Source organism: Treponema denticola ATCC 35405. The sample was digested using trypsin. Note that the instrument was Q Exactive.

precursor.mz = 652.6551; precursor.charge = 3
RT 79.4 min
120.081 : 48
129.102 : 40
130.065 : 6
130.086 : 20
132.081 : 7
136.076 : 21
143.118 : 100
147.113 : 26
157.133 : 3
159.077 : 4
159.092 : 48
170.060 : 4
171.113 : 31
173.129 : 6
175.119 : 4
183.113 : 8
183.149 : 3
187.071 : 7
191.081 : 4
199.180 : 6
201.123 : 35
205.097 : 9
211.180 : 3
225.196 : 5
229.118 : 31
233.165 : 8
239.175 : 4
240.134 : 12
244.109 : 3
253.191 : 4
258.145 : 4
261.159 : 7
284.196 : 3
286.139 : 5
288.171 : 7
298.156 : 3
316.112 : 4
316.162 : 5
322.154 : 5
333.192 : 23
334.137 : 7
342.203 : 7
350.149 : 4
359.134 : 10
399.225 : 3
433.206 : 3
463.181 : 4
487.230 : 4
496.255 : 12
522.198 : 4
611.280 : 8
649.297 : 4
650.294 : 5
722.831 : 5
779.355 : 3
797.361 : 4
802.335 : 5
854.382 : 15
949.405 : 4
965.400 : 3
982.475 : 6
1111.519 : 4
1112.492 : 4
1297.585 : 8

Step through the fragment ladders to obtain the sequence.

Since the precursor at m/z 652.6551 has charge 3+, its neutral mass is 1954.943 Da.

From the C-terminus, the y series, with water plus one proton (19.018) as its origin:
y1 147.113: +128.095 = K
y2 333.192: +186.079 = W
y3 496.255: +163.063 = Y
y4 611.280: +115.025 = D
y5 797.361: +186.081 = W
y6 854.382: +57.021 = G
y7 982.475: +128.093 = K
y8 1111.519: +129.044 = E
y? 1297.585: +186.066 = a gap that may be W, or A + D, or E + G (this step gives no order)
How far from the last y ion to MH+? 658.37 = a stretch of undetermined residues

b series from the N-terminal end, starting value H+ (1.007):
b2 171.113: +170.106 = a gap that may be A + V, or G + L/I (this step gives no order)
b3 284.196: +113.083 = L/I
b4 399.225: +115.029 = D

Joining the ladders at b 399.225 and y 1297.585: 260.15 = a gap that may be F + L/I (this step gives no order)

Reading, N- to C-terminus: {170.106}LD{260.15}{186.066}EKGWDYWK (unresolved stretches are given as masses). L stands for leucine or isoleucine, which have the same mass.

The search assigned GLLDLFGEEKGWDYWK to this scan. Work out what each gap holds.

- GL: calculated 170.106, observed 170.106
- LF: calculated 260.152, observed 260.15
- GE: calculated 186.064, observed 186.066
The whole peptide comes to 1954.947 Da, against 1954.943 measured.

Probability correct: 99%
What each peak is:
147.113 y1
333.192 y2
496.255 y3
611.280 y4
797.361 y5
854.382 y6
982.475 y7
1111.519 y8
1297.585 y10
649.297 y10++
722.831 y11++
171.113 b2
284.196 b3
399.225 b4
129.102 y1-H2O
130.086 y1-NH3
316.162 y2-NH3
779.355 y5-H2O
143.118 a2
159.077 int GE-CO
187.071 int GE
201.123 int LD-CO
205.097 int FG
229.118 int LD
233.165 int LF-CO
240.134 int EK-H2O
244.109 int GW
258.145 int EK
261.159 int LF
316.112 int GEE
322.154 int YW-CO
334.137 int FGE
342.203 int LLD
350.149 int YW
359.134 int GWD
433.206 int DLFG
463.181 int FGEE
487.230 int KGWD
522.198 int GWDY
120.081 imm(F)
136.076 imm(Y)
159.092 imm(W)